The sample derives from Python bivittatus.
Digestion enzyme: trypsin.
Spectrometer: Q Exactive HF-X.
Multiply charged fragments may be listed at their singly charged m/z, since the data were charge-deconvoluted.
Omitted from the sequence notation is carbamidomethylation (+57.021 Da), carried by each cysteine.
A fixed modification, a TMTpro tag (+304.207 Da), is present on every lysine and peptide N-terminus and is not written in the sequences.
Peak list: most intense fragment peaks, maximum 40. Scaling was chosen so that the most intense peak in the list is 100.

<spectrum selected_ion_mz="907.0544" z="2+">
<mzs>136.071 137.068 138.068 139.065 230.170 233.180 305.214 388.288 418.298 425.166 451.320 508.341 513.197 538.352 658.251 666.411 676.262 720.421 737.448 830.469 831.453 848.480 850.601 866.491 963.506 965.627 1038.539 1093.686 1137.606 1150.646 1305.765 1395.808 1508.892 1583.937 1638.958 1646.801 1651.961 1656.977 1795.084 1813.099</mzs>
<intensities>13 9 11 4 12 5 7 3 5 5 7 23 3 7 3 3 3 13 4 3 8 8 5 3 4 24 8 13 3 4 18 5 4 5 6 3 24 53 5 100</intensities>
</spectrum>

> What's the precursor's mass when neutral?
1812.094 Da, calculated as (m/z − 1.00728) × 2.

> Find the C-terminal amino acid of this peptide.
K = lysine.

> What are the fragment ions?
451.320: y1, 508.341: y2, 720.421: y4, 848.480: y5, 963.506: y6, 1395.808: y7, 418.298: b1, 850.601: b2, 965.627: b3, 1093.686: b4, 1305.765: b6, 830.469: y5-H2O, 831.453: y5-NH3, 1813.099: prec, 305.214: whole tag

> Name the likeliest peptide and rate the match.
LKDQPDGK
Match probability: 0.99

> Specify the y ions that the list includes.
y1, y2, y4, y5, y6 and y7.